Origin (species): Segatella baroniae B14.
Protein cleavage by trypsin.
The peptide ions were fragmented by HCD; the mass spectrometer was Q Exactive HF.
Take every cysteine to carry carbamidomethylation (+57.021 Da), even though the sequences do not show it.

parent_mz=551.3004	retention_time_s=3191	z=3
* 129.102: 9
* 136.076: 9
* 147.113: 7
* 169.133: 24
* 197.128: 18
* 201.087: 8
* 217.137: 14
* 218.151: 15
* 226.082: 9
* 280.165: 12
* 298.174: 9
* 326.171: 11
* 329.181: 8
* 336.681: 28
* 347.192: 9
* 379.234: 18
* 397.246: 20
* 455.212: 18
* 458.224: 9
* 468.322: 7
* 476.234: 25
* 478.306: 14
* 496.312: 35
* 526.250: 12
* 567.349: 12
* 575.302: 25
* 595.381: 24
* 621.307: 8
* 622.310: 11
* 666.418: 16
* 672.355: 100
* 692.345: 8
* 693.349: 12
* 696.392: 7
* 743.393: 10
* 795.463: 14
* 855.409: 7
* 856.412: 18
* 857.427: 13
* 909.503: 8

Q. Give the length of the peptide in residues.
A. The peptide is 16 residues long.

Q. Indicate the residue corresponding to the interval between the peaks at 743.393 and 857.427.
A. They sit 114.034 apart, and that matches asparagine (N) (residue mass 114.043).

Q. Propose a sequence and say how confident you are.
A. VPVTVVAENAPVEEAK
ID confidence: 0.95

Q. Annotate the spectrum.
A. 147.113 -> y1; 218.151 -> y2; 347.192 -> y3; 476.234 -> y4; 575.302 -> y5; 672.355 -> y6; 336.681 -> y6^2; 743.393 -> y7; 857.427 -> y8; 197.128 -> b2; 397.246 -> b4; 496.312 -> b5; 595.381 -> b6; 666.418 -> b7; 795.463 -> b8; 909.503 -> b9; 129.102 -> y1-18; 329.181 -> y3-18; 458.224 -> y4-18; 379.234 -> b4-18; 478.306 -> b5-18; 169.133 -> a2; 201.087 -> int AE; 280.165 -> int PVT-18; 298.174 -> int PVT; 326.171 -> int PVE; 455.212 -> int PVEE; 526.250 -> int PVEEA; 567.349 -> int PVTVVA